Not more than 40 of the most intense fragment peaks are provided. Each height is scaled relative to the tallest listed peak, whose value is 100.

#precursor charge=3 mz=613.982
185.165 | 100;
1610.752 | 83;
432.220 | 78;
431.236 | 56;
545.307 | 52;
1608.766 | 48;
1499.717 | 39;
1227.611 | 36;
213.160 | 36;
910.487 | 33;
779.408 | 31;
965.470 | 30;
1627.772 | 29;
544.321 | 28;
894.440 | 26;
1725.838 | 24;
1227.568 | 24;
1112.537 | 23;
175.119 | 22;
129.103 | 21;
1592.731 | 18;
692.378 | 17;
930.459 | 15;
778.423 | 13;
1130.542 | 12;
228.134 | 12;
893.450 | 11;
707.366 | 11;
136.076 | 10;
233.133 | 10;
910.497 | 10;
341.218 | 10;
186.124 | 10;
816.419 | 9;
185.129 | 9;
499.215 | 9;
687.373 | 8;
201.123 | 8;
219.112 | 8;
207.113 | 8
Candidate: IVQSGKDFADSFLGAQ(+0.98)R
Probability: 90%
Lower-ranked matches: none found
Modified residues: deamidation on Q16
Chemical formula: C81H126N22O27
Matched intensity: 62%
Neutral mass: 1838.924 Da
Order not shown by the fragments: I1-V2, S4-K6, G14-Q16
Assignments: 175.119: y1 +R; 432.220: y4 +GAQ(+0.98); 545.307: y5 +L; 692.378: y6 +F; 779.408: y7 +S; 894.440: y8 +D; 965.470: y9 +A; 1112.537: y10 +F; 1227.568: y11 +D; 1499.717: y14 +SGK; 1627.772: y15 +Q; 213.160: b2 +IV; 341.218: b3 +Q; 1610.752: y15-NH3; 1130.542: b11-H2O; 185.165: a2; 186.124: internal GK; 219.112: internal FA; 228.134: internal VQ

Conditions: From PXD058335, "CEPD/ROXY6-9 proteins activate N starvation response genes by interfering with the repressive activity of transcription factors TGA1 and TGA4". This sample is of Arabidopsis thaliana origin. The sample: strain: Col-0; material: root; treatment: biotin 150 µM, 1 h; extract: streptavidin pull-down of biotinylated proteins. The proteins were cleaved with trypsin. What were the spectra measured on? Q Exactive HF. These are deconvoluted peaks, so an ion of higher charge, the precursor included, can appear at its 1+ m/z.